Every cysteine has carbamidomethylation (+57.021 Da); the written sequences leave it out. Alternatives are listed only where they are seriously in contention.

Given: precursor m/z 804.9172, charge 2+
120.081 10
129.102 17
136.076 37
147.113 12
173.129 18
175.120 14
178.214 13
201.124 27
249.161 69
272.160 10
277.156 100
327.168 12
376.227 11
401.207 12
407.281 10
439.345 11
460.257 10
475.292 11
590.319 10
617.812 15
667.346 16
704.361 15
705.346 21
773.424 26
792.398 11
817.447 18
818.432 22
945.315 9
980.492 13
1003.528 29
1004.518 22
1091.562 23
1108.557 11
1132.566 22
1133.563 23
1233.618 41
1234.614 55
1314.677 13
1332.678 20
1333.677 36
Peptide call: YLVTEWLNDKAEK
Chance of being right: 0.99
Modified residues: none
Calculated monoisotopic mass: 1607.8195 Da
Explained intensity: 70%
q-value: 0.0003
Species: Homo sapiens
Observed mass: 1607.820 Da
Assigned peaks: 147.113 (y1+ +K), 475.292 (y4+ +KAE), 590.319 (y5+ +D), 704.361 (y6+ +N), 817.447 (y7+ +L), 1003.528 (y8+ +W), 1132.566 (y9+ +E), 1233.618 (y10+ +T), 1332.678 (y11+ +V), 277.156 (b2+ +YL), 376.227 (b3+ +V), 792.398 (b6+ +TEW), 1333.677 (b11+), 667.346 (b11++), 129.102 (y1-H2O+), 1314.677 (y11-H2O+), 249.161 (a2+), 173.129 (VT-CO internal), 201.124 (VT internal), 136.076 (immonium Y), 1133.563 (y9+ isotope), 1234.614 (y10+ isotope)

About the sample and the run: The biological source of the sample is Homo sapiens. Recorded for this sample: strain: HEK293T; material: cells, anti-FLAG immunoprecipitate (SETD5 gel band); genotype: Flag-SETD5 and OGT overexpression; treatment: Thiamet-G (OGA inhibitor); extract: anti-FLAG immunoprecipitation, in-gel tryptic digest. The peptides result from digestion with trypsin. MS/MS on Orbitrap Fusion Lumos, fragmentation by HCD.